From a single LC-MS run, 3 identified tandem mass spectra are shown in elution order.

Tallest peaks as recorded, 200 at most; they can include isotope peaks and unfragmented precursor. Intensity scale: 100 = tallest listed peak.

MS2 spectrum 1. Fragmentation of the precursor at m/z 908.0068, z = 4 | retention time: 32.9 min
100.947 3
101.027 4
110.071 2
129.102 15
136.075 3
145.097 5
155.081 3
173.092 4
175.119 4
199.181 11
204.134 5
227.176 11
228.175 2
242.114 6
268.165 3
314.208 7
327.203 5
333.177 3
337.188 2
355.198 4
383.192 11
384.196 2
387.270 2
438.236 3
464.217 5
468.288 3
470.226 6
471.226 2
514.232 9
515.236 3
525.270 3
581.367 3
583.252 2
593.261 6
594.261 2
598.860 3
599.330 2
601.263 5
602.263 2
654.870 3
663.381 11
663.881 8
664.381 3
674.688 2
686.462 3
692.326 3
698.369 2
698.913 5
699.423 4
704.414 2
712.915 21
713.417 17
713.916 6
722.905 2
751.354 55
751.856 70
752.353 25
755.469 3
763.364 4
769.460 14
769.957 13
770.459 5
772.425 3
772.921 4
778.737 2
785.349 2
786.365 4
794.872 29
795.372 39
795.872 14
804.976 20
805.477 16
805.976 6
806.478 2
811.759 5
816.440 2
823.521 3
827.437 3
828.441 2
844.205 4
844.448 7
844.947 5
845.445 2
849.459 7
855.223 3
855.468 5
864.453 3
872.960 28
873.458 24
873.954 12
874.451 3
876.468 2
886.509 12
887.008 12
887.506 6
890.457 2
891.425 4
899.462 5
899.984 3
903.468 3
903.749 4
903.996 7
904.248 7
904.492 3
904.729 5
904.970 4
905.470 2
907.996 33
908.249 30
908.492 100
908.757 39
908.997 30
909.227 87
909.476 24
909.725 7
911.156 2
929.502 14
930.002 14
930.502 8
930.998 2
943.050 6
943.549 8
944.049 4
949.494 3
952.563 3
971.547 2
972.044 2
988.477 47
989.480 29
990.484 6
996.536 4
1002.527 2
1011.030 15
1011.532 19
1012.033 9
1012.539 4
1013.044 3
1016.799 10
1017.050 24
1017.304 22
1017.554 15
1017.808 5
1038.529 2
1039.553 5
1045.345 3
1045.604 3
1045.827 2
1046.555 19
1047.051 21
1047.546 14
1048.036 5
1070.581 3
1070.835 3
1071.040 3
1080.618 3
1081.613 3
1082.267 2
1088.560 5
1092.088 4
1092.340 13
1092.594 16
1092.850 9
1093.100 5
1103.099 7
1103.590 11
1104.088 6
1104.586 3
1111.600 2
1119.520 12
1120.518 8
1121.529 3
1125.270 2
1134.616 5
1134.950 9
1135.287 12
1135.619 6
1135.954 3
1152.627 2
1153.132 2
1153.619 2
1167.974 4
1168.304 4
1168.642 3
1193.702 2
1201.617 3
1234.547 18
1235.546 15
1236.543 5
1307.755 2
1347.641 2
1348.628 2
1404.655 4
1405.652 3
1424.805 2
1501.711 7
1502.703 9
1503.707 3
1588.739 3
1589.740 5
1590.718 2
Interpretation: KVAKVRLTNGEEVIAYIGGEGHNLQEHSIVLVR
Estimated confidence: high, 90%
Elemental formula: C160H266N48O48
Calculated monoisotopic mass: 3627.9849 Da
Explained intensity: 29%
Fragment matches: 175.119: y1, 387.270: y3, 686.462: y6, 823.521: y7, 952.563: y8, 1080.618: y9, 1193.702: y10, 1307.755: y11, 722.905: y12(2+), 844.448: y15(2+), 872.960: y16(2+), 929.502: y17(2+), 1011.030: y18(2+), 1046.555: y19(2+), 1103.099: y20(2+), 1152.627: y21(2+), 1134.616: y31(3+), 598.860: b11(2+), 663.381: b12(2+), 712.915: b13(2+), 769.460: b14(2+), 804.976: b15(2+), 886.509: b16(2+), 943.050: b17(2+), 864.453: y16-NH3(2+), 1002.527: y18-NH3(2+), 654.870: b12-NH3(2+), 903.749: prec-NH3(4+), 110.071: imm H, 136.075: imm Y, 663.881: b12(2+)+i, 664.381: b12(2+)+2i, 713.417: b13(2+)+i, 713.916: b13(2+)+2i, 769.957: b14(2+)+i, 770.459: b14(2+)+2i, 805.477: b15(2+)+i, 805.976: b15(2+)+2i, 806.478: b15(2+)+3i, 844.947: y15(2+)+i, 845.445: y15(2+)+2i, 873.458: y16(2+)+i, 873.954: y16(2+)+2i, 874.451: y16(2+)+3i, 887.008: b16(2+)+i, 887.506: b16(2+)+2i, 903.996: prec-NH3(4+)+i, 904.248: prec-NH3(4+)+2i, 904.492: prec-NH3(4+)+3i, 930.002: y17(2+)+i, 930.502: y17(2+)+2i, 930.998: y17(2+)+3i, 943.549: b17(2+)+i, 944.049: b17(2+)+2i, 1011.532: y18(2+)+i, 1012.033: y18(2+)+2i, 1012.539: y18(2+)+3i, 1047.051: y19(2+)+i, 1047.546: y19(2+)+2i, 1081.613: y9+i, 1134.950: y31(3+)+i, 1135.287: y31(3+)+2i, 1135.619: y31(3+)+3i, 1153.132: y21(2+)+i
Likely interfering peptide: IISPGIDMPGAAVEMEGK (2+, m/z 907.96): 204.134: y2, 227.176: b2, 314.208: b3, 333.177: y3, 464.217: y4, 581.367: b6, 593.261: y5, 692.326: y6, 763.364: y7, 827.437: b8, 891.425: y9, 988.477: y10, 1119.520: y11, 1234.547: y12, 1404.655: y14, 1501.711: y15, 1588.739: y16

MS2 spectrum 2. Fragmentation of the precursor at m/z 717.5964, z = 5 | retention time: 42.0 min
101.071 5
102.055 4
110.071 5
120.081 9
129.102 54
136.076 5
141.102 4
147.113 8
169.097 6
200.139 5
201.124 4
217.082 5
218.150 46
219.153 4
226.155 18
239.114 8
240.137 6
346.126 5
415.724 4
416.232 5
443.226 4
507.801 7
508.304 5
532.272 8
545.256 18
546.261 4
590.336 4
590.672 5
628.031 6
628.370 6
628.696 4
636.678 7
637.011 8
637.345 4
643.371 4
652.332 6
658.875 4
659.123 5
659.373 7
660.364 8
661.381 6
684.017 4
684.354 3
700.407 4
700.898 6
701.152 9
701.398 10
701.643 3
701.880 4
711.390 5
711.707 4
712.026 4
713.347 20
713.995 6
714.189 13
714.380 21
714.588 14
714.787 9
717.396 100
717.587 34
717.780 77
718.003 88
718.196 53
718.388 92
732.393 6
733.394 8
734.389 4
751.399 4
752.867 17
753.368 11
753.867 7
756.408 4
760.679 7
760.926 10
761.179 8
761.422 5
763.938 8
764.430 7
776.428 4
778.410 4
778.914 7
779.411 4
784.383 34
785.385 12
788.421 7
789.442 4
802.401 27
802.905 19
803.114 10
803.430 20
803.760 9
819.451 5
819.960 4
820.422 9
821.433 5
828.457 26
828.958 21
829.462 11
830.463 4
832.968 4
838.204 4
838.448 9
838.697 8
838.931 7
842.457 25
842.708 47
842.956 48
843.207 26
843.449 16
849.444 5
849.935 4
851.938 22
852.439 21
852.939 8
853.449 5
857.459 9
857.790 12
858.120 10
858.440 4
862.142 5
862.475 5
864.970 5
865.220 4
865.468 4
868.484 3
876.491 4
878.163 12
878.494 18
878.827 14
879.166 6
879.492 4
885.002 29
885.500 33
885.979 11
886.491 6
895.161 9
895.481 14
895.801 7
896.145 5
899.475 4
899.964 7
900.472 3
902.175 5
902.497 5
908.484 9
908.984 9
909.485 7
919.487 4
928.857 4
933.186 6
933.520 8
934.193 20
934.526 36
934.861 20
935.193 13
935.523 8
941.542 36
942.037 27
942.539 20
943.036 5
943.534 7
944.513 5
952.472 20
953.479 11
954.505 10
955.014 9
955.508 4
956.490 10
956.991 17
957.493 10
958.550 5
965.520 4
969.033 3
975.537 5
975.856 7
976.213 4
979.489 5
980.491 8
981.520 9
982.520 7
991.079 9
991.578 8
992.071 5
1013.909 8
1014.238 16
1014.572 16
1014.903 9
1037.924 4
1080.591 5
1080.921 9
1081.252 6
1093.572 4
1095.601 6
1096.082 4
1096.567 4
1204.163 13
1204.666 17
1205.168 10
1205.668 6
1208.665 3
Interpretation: KSEEAPAAPAPKPDDVVLLEQIRDILQKQADAK
Estimated confidence: very high, 99%
Elemental formula: C157H263N43O52
Calculated monoisotopic mass: 3582.9257 Da
Explained intensity: 48%
Fragment matches: 147.113: y1, 218.150: y2, 532.272: y5, 660.364: y6, 788.421: y7, 507.801: y9(2+), 643.371: y11(2+), 763.938: y13(2+), 828.457: y14(2+), 885.002: y15(2+), 590.336: y15(3+), 941.542: y16(2+), 628.031: y16(3+), 991.079: y17(2+), 1204.163: y21(2+), 803.114: y21(3+), 878.163: y23(3+), 934.193: y25(3+), 1013.909: y28(3+), 1080.591: y30(3+), 545.256: b5, 713.347: b7, 784.383: b8, 952.472: b10, 752.867: b15(2+), 802.401: b16(2+), 851.938: b17(2+), 908.484: b18(2+), 1093.572: b21(2+), 857.459: b24(3+), 895.161: b25(3+), 975.537: b27(3+), 129.102: y1-H2O, 200.139: y2-H2O, 201.124: y2-NH3, 819.451: y14-H2O(2+), 876.491: y15-NH3(2+), 899.475: b18-H2O(2+), 899.964: b18-NH3(2+), 713.995: prec-H2O(5+), 714.189: prec-NH3(5+), 141.102: int. AP-CO, 169.097: int. AP, 217.082: int. SE, 226.155: int. PK, 240.137: int. APA, 346.126: int. SEE, 443.226: int. KQAD, 652.332: int. PKPDDV, 101.071: imm Q, 102.055: imm E, 219.153: y2+i, 508.304: y9(2+)+i, 546.261: b5+i, 590.672: y15(3+)+i, 628.370: y16(3+)+i, 753.368: b15(2+)+i, 753.867: b15(2+)+2i, 785.385: b8+i, 802.905: b16(2+)+i, 819.960: y14-H2O(2+)+i, 828.958: y14(2+)+i, 829.462: y14(2+)+2i, 852.439: b17(2+)+i, 852.939: b17(2+)+2i, 857.790: b24(3+)+i, 858.120: b24(3+)+2i, 878.494: y23(3+)+i, 878.827: y23(3+)+2i, 879.166: y23(3+)+3i, 885.500: y15(2+)+i, 900.472: b18-NH3(2+)+i, 908.984: b18(2+)+i, 909.485: b18(2+)+2i, 934.526: y25(3+)+i, 934.861: y25(3+)+2i, 935.193: y25(3+)+3i, 942.037: y16(2+)+i, 942.539: y16(2+)+2i, 943.036: y16(2+)+3i, 953.479: b10+i, 991.578: y17(2+)+i, 992.071: y17(2+)+2i, 1014.238: y28(3+)+i, 1014.572: y28(3+)+2i, 1014.903: y28(3+)+3i, 1080.921: y30(3+)+i, 1081.252: y30(3+)+2i, 1204.666: y21(2+)+i, 1205.168: y21(2+)+2i, 1205.668: y21(2+)+3i

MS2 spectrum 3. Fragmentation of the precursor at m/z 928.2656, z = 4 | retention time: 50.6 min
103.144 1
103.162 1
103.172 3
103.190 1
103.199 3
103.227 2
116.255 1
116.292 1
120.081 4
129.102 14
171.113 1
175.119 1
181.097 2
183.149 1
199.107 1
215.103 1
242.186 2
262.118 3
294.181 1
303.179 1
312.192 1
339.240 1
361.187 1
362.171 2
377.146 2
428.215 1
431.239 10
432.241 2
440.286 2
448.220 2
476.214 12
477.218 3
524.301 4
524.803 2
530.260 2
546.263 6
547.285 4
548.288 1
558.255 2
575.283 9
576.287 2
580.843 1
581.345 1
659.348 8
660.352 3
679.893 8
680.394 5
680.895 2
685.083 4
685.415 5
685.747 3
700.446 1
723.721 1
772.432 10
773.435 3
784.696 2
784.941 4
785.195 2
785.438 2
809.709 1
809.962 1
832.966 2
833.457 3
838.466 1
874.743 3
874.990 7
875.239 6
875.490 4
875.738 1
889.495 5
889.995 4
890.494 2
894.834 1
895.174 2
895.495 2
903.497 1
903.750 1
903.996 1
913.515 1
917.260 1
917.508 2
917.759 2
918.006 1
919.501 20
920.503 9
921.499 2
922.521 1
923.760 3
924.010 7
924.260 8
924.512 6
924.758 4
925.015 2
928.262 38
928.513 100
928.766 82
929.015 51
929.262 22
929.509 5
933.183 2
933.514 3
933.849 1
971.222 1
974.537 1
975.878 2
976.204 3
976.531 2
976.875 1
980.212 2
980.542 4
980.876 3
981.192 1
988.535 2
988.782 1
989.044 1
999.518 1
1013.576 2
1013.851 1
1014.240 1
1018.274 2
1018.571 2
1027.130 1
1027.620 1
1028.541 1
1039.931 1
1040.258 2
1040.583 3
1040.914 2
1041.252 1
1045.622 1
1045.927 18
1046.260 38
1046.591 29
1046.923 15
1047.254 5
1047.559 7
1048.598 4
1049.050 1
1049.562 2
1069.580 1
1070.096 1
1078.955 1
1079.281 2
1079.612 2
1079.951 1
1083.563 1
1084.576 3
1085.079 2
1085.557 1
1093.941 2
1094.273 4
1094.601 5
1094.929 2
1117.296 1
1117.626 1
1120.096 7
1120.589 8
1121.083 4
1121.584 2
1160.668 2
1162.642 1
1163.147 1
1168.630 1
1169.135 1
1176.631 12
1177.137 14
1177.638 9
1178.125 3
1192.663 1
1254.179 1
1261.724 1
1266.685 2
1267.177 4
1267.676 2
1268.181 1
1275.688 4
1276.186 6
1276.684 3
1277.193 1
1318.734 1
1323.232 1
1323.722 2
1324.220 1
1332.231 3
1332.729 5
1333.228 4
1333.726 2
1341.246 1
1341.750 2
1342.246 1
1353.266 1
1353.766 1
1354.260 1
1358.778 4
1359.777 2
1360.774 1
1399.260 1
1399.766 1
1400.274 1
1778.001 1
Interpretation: VDFNVPLKDGEITNDARIVAALPTIKFLLDQGAR
Estimated confidence: very high, 99%
Elemental formula: C167H273N45O50
Calculated monoisotopic mass: 3709.0203 Da
Explained intensity: 82%
Fragment matches: 175.119: y1, 303.179: y3, 431.239: y4, 546.263: y5, 659.348: y6, 772.432: y7, 919.501: y8, 524.301: y9(2+), 1160.668: y10, 580.843: y10(2+), 1261.724: y11, 1358.778: y12, 679.893: y12(2+), 1027.130: y19(2+), 685.083: y19(3+), 1341.750: y25(2+), 894.834: y25(3+), 1399.260: y26(2+), 933.183: y26(3+), 975.878: y27(3+), 1013.576: y28(3+), 1045.927: y29(3+), 1078.955: y30(3+), 874.743: y32(4+), 903.497: y33(4+), 215.103: b2, 362.171: b3, 476.214: b4, 575.283: b5, 913.515: b8, 1028.541: b9, 1085.557: b10, 999.518: b18(2+), 1049.050: b19(2+), 1084.576: b20(2+), 1120.096: b21(2+), 1176.631: b22(2+), 1275.688: b24(2+), 1332.231: b25(2+), 980.212: b27(3+), 1093.941: b30(3+), 558.255: b5-NH3, 895.495: b8-H2O, 1266.685: b24-H2O(2+), 1323.232: b25-H2O(2+), 448.220: a4, 547.285: a5, 923.760: prec-H2O(4+), 924.010: prec-NH3(4+), 928.262: prec(4+), 171.113: int. VA, 181.097: int. PT-H2O, 199.107: int. PT, 242.186: int. LK, 262.118: int. FN, 294.181: int. LPT-H2O, 312.192: int. LPT, 339.240: int. PLK, 361.187: int. FNV, 377.146: int. DFN, 440.286: int. PTIK, 120.081: imm F, 432.241: y4+i, 477.218: b4+i, 524.803: y9(2+)+i, 548.288: a5+i, 576.287: b5+i, 581.345: y10(2+)+i, 660.352: y6+i, 680.394: y12(2+)+i, 680.895: y12(2+)+2i, 685.415: y19(3+)+i, 685.747: y19(3+)+2i, 773.435: y7+i, 874.990: y32(4+)+i, 875.239: y32(4+)+2i, 875.490: y32(4+)+3i, 895.174: y25(3+)+i, 903.750: y33(4+)+i, 903.996: y33(4+)+2i, 920.503: y8+i, 921.499: y8+2i, 924.260: prec-NH3(4+)+i, 924.512: prec-NH3(4+)+2i, 924.758: prec-NH3(4+)+3i, 928.513: prec(4+)+i, 928.766: prec(4+)+2i, 929.015: prec(4+)+3i, 933.514: y26(3+)+i, 933.849: y26(3+)+2i, 980.542: b27(3+)+i, 980.876: b27(3+)+2i, 1046.260: y29(3+)+i, 1046.591: y29(3+)+2i, 1046.923: y29(3+)+3i, 1079.281: y30(3+)+i, 1079.612: y30(3+)+2i, 1079.951: y30(3+)+3i, 1085.079: b20(2+)+i, 1094.273: b30(3+)+i, 1094.601: b30(3+)+2i, 1094.929: b30(3+)+3i, 1120.589: b21(2+)+i, 1121.083: b21(2+)+2i, 1121.584: b21(2+)+3i, 1177.137: b22(2+)+i, 1177.638: b22(2+)+2i, 1267.177: b24-H2O(2+)+i, 1267.676: b24-H2O(2+)+2i, 1268.181: b24-H2O(2+)+3i, 1276.186: b24(2+)+i, 1276.684: b24(2+)+2i, 1277.193: b24(2+)+3i, 1323.722: b25-H2O(2+)+i, 1324.220: b25-H2O(2+)+2i, 1332.729: b25(2+)+i, 1333.228: b25(2+)+2i, 1333.726: b25(2+)+3i, 1342.246: y25(2+)+i, 1359.777: y12+i, 1360.774: y12+2i, 1399.766: y26(2+)+i, 1400.274: y26(2+)+2i

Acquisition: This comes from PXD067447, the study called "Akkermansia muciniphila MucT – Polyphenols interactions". The sample was obtained from Akkermansia muciniphila ATCC BAA-835. Recorded for this sample: strain: MucT (ATCC BAA-835); material: cells; medium: basal medium; treatment: vehicle control; time: 21 h. Proteins were subjected to digestion with trypsin. The measurements used Orbitrap Exploris 480 as the mass spectrometer and HCD for fragmentation.